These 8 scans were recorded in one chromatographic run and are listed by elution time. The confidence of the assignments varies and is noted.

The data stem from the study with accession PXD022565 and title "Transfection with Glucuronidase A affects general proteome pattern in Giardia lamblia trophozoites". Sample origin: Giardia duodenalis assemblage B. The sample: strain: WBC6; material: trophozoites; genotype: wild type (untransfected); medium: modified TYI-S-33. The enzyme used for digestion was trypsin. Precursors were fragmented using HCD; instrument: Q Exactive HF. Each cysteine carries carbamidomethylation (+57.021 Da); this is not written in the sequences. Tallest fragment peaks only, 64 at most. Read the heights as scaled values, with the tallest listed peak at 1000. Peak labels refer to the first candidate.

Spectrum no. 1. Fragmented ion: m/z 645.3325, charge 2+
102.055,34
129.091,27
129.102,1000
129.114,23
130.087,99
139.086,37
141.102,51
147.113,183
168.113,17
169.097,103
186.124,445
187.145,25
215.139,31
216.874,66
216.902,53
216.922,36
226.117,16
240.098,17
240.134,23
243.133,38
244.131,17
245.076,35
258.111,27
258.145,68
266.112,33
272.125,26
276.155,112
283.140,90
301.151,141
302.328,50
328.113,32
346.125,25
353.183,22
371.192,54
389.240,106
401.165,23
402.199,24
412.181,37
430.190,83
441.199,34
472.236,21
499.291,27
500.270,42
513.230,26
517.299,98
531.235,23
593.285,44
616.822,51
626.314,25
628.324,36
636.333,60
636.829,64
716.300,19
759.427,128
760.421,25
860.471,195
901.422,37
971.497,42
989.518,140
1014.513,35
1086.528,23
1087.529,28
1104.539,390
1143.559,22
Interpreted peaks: E immonium 102.055, y1-H2O+ 129.102, y1-NH3+ 130.087, y1+ 147.113, b2-H2O+ 168.113, b2-NH3+ 169.097, b2+ 186.124, internal-TI-CO 187.145, internal-TI 215.139, internal-EQ-H2O 240.098, internal-IE 243.133, internal-KD 244.131, internal-DE 245.076, internal-EQ 258.111, y2-H2O+ 258.145, y2+ 276.155, b3-H2O+ 283.140, b3+ 301.151, internal-DET-H2O 328.113, internal-DET 346.125, internal-IEQ-H2O 353.183, internal-IEQ 371.192, y3+ 389.240, a4+ 402.199, b4-H2O+ 412.181, b4+ 430.190, y4-H2O+ 499.291, y4-NH3+ 500.270, b5-H2O+ 513.230, y4+ 517.299, b5+ 531.235, y10++ 616.822, b6-H2O+ 626.314, y5-H2O+ 628.324, precursor-H2O++ 636.333, precursor-H2O++ isotope 636.829, y6+ 759.427, y7+ 860.471, b8+ 901.422, y8-H2O+ 971.497, y8+ 989.518, b9+ 1014.513, y9-H2O+ 1086.528, y9-NH3+ 1087.529, y9+ 1104.539, b10+ 1143.559
First choice: GKDETIEQLEK
Assignment confidence: near certain
Matched intensity: 88%

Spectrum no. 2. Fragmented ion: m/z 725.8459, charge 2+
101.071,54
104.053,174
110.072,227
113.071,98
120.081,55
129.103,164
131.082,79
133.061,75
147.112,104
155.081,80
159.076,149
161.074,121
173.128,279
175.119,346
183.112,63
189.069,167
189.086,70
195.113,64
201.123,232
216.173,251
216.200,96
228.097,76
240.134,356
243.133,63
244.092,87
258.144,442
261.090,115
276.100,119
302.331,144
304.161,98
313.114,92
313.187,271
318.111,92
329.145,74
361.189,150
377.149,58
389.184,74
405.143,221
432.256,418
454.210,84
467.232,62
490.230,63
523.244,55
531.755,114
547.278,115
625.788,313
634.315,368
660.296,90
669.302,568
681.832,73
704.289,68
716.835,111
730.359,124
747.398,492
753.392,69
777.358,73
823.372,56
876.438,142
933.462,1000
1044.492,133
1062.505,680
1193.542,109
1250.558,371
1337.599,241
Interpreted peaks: M immonium 104.053, internal-GM-CO 161.074, a2+ 173.128, y1+ 175.119, b2-H2O+ 183.112, internal-GM 189.069, b2+ 201.123, b3-H2O+ 240.134, internal-EL 243.133, b3+ 258.144, internal-ME 261.090, internal-SGM 276.100, y2+ 304.161, internal-GME 318.111, a4+ 361.189, b4+ 389.184, internal-SGME 405.143, y3+ 432.256, y8++ 467.232, y9-NH3++ 523.244, y9++ 531.755, y4+ 547.278, y11++ 625.788, y5+ 634.315, y12-H2O++ 660.296, y12++ 669.302, b7+ 704.289, precursor-H2O++ 716.835, y6+ 747.398, y7+ 876.438, y8+ 933.462, y9-H2O+ 1044.492, y9+ 1062.505, y10+ 1193.542, y11+ 1250.558, y12+ 1337.599
First choice: ISGMEGELSDKER
Assignment confidence: near certain
Matched intensity: 75%

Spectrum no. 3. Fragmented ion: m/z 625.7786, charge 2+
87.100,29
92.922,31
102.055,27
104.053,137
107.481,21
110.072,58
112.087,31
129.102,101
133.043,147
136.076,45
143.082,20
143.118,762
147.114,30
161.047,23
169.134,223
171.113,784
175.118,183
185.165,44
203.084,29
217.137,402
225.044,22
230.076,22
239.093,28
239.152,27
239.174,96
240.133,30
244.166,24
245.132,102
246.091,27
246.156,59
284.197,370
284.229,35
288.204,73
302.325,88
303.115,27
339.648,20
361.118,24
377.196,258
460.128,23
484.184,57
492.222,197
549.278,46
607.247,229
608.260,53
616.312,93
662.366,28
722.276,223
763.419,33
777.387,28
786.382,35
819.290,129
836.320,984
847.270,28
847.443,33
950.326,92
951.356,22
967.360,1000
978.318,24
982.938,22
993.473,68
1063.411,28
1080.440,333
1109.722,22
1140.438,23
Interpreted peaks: M immonium 104.053, R-NH3 immonium 112.087, a2+ 143.118, b2+ 171.113, y1+ 175.118, internal-MA 203.084, internal-IM-CO 217.137, internal-ND 230.076, internal-IM 245.132, internal-MN 246.091, y2+ 246.156, b3+ 284.197, internal-MND 361.118, y3+ 377.196, internal-NDDD 460.128, y8++ 484.184, y4+ 492.222, y5+ 607.247, y6+ 722.276, y7-NH3+ 819.290, y7+ 836.320, y8-NH3+ 950.326, y8+ 967.360, y9-NH3+ 1063.411, y9+ 1080.440
First choice: AVIMNDDDMAR
Assignment confidence: near certain
Matched intensity: 78%

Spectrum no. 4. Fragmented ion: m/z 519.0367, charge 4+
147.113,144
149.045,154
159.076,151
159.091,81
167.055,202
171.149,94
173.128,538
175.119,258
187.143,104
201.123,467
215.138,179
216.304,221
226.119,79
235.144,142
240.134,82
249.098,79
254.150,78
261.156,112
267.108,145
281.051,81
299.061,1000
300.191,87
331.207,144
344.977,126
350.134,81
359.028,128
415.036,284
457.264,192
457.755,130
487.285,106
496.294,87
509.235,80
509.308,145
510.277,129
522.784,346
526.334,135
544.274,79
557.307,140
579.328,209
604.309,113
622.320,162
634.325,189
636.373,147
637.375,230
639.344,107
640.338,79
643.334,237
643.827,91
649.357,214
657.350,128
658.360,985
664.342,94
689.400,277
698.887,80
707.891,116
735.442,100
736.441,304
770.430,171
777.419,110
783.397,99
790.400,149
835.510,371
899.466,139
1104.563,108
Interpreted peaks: y1+ 147.113, y2+ 261.156, y7++ 457.755, b5-NH3+ 509.308, b5+ 526.334, y10-H2O++ 634.325, b11-NH3++ 640.338, y10++ 643.334, y5+ 664.342, b6+ 689.400, y6+ 777.419
First choice: KLGLNYVEIEHLQQFNK
Assignment confidence: very likely
Matched intensity: 14%

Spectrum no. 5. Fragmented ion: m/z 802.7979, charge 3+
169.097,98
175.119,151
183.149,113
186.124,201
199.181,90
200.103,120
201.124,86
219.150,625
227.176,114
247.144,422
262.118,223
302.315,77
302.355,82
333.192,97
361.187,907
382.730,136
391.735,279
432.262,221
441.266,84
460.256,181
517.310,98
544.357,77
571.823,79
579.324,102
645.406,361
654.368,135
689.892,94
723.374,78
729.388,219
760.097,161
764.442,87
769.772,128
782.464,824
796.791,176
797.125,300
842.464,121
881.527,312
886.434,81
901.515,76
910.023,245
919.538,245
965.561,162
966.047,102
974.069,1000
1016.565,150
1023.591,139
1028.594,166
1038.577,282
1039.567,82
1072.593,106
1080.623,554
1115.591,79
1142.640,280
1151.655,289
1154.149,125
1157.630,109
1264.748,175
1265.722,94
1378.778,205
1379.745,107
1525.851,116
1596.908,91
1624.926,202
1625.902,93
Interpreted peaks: internal-II-CO 199.181, a2+ 219.150, internal-II 227.176, b2+ 247.144, internal-FN 262.118, a3+ 333.192, b3+ 361.187, y6-H2O++ 382.730, y6++ 391.735, y7-H2O++ 432.262, y7++ 441.266, b4+ 460.256, y4+ 544.357, y9++ 571.823, internal-PLRPD 579.324, y5+ 645.406, b12++ 689.892, y6-H2O+ 764.442, y19+++ 769.772, y6+ 782.464, precursor-H2O+++ 796.791, precursor-NH3+++ 797.125, y7+ 881.527, y16-NH3++ 965.561, y16++ 974.069, y17++ 1023.591, y8+ 1028.594, b9+ 1038.577, y18++ 1080.623, y9+ 1142.640, b10+ 1151.655, y19++ 1154.149, b11+ 1264.748, b12+ 1378.778, b13+ 1525.851, b14+ 1624.926
First choice: VFNVPLRPDIINFVHTQLRK
Assignment confidence: near certain
Matched intensity: 74%

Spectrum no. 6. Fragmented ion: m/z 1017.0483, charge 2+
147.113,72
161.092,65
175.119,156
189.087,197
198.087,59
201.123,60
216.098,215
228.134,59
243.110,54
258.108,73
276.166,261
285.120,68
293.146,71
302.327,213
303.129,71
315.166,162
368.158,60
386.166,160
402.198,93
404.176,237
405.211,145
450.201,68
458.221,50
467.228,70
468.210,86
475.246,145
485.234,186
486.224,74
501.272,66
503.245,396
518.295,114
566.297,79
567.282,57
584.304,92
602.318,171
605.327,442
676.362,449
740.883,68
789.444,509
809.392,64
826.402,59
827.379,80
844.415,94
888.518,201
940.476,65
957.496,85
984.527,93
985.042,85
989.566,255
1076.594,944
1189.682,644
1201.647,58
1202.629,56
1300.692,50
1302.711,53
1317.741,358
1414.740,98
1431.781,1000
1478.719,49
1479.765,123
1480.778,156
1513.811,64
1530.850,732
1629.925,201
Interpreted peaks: a2+ 161.092, y1+ 175.119, b2+ 189.087, internal-SQ-H2O 198.087, internal-LS 201.123, internal-SQ 216.098, internal-QV 228.134, internal-NQ 243.110, b3-H2O+ 258.108, y2+ 276.166, internal-SSQ-H2O 285.120, internal-SSQ 303.129, internal-SQV 315.166, b4-H2O+ 386.166, internal-SSQV 402.198, b4+ 404.176, y3+ 405.211, b5-H2O+ 485.234, b5-NH3+ 486.224, y4-NH3+ 501.272, b5+ 503.245, y4+ 518.295, b6-H2O+ 584.304, b6+ 602.318, y5+ 605.327, y6+ 676.362, y7+ 789.444, b8-H2O+ 826.402, b8-NH3+ 827.379, b8+ 844.415, y8+ 888.518, b9-NH3+ 940.476, b9+ 957.496, y9+ 989.566, y10+ 1076.594, y11+ 1189.682, y12+ 1317.741, y13-NH3+ 1414.740, y13+ 1431.781, y14-NH3+ 1513.811, y14+ 1530.850, y15+ 1629.925
First choice: TSSQVVNQLSTVLASLETR
Assignment confidence: near certain
Matched intensity: 84%

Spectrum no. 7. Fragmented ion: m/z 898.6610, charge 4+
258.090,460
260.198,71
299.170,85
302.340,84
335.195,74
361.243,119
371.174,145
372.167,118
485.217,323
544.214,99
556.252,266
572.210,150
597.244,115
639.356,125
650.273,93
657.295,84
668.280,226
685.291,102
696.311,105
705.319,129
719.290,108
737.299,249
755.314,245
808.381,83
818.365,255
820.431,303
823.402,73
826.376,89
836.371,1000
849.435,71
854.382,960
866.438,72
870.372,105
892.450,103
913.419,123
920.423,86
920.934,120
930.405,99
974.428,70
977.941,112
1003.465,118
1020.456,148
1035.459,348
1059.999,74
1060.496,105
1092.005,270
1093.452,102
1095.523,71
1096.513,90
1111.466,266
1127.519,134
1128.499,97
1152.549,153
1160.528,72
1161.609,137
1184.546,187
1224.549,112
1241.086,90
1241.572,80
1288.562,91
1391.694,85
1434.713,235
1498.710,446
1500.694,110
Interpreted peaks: internal-PC 258.090, y2+ 260.198, internal-INA 299.170, y3+ 361.243, internal-PCI 371.174, internal-PCIN 485.217, internal-PCINA 556.252, b5+ 597.244, y5+ 639.356, b6-H2O+ 650.273, b6+ 668.280, b13-H2O++ 696.311, b13++ 705.319, b7-H2O+ 737.299, b7+ 755.314, b8-H2O+ 836.371, b8+ 854.382, y23+++ 913.419, y15++ 920.423, y16++ 977.941, y17-CH4SO++ 1003.465, y17++ 1035.459, y18-CH4SO++ 1059.999, y18-CH4SO++ isotope 1060.496, y18++ 1092.005, b10-H2O+ 1093.452, y19-CH4SO++ 1095.523, y9-CH4SO+ 1096.513, b10+ 1111.466, y19++ 1127.519, b21++ 1152.549, y9+ 1160.528, y20++ 1184.546, b11+ 1224.549, y21++ 1241.086, y10+ 1288.562, y12-CH4SO+ 1434.713, y12+ 1498.710
First choice: EMAQHASVPCINALDDFGHPLQM(+15.99)VCDFMTIK
Assignment confidence: likely
Other contenders: EMAQHASVPCINALDDFGHPLQMVCDFM(+15.99)TIK [long shot]
The site of the modification is ambiguous.

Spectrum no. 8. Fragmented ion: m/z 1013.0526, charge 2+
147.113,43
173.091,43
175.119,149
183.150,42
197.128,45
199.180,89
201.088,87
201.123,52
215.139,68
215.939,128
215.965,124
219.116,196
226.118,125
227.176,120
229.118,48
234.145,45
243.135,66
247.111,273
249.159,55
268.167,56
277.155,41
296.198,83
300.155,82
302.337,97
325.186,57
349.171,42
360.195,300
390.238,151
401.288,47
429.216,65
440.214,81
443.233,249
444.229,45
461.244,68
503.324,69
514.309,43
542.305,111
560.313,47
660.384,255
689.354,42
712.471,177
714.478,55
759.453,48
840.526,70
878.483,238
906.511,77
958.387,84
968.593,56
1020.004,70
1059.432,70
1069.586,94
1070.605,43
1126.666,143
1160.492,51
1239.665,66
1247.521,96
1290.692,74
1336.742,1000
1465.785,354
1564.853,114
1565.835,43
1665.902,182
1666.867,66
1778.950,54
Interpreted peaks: y1+ 175.119, internal-VP 197.128, internal-TV 201.123, internal-IT 215.139, a2+ 219.116, internal-VE 229.118, b2+ 247.111, internal-LY-CO 249.159, internal-PGL 268.167, internal-LY 277.155, b3-CH4SO+ 296.198, b3+ 360.195, b4-H2O+ 443.233, b4+ 461.244, b5-H2O+ 542.305, b5+ 560.313, y6+ 660.384, b6+ 689.354, y7+ 759.453, y8+ 906.511, y9+ 1069.586, y12+ 1336.742, y13+ 1465.785, y14+ 1564.853, y15+ 1665.902, b15+ 1666.867
First choice: M(+15.99)VITVEPGLYFVPGFLAR
Assignment confidence: near certain
Matched intensity: 57%